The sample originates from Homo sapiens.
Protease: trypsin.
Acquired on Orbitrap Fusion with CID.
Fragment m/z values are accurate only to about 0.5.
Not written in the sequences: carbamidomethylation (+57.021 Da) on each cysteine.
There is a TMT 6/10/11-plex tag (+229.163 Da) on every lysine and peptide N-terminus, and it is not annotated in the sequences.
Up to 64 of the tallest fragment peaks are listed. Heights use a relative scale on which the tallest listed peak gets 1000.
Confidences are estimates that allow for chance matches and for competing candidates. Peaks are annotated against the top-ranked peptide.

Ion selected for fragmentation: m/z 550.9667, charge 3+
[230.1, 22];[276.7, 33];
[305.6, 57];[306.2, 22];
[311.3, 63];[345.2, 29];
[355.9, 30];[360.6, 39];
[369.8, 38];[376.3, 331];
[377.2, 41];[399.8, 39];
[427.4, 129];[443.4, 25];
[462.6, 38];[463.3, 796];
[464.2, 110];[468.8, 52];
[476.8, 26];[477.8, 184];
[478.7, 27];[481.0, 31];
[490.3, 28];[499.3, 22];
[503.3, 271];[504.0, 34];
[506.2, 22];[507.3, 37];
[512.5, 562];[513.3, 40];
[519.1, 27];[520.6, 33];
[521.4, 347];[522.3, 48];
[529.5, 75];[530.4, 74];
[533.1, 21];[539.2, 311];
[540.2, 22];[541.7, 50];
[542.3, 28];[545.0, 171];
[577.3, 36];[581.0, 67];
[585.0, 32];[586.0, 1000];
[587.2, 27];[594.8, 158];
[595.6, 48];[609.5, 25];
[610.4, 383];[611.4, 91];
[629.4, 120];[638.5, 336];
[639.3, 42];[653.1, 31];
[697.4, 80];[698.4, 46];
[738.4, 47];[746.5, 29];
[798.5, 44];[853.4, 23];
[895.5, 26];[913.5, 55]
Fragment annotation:
y1 +K: 376.3
y2 +S: 463.3
y3 +F: 610.4
y4 +S: 697.4
y5 +T: 798.5
y5++: 399.8
y6 +D: 913.5
b5: 738.4
b6 +D: 853.4
b6++: 427.4
b7++ +T: 477.8
b8++ +S: 521.4
b9++ +F: 594.8
b10++ +S: 638.5
b8-H2O++: 512.5
b9-H2O++: 586.0
b10-H2O++: 629.4
prec-H2O+++: 545.0
y1 isotope: 377.2
y2 isotope: 464.2
y4 isotope: 698.4
Rank 1: HANSVDTSFSK, 99%
Modifications: only the fixed ones | Elemental formula: C66[13C]8H117N17[15N]2O23 | Error: +0.2 ppm | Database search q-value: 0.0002 | Protein: Dedicator of cytokinesis protein 10 (DOCK10, Q96BY6) | Order not shown by the fragments: H1-V5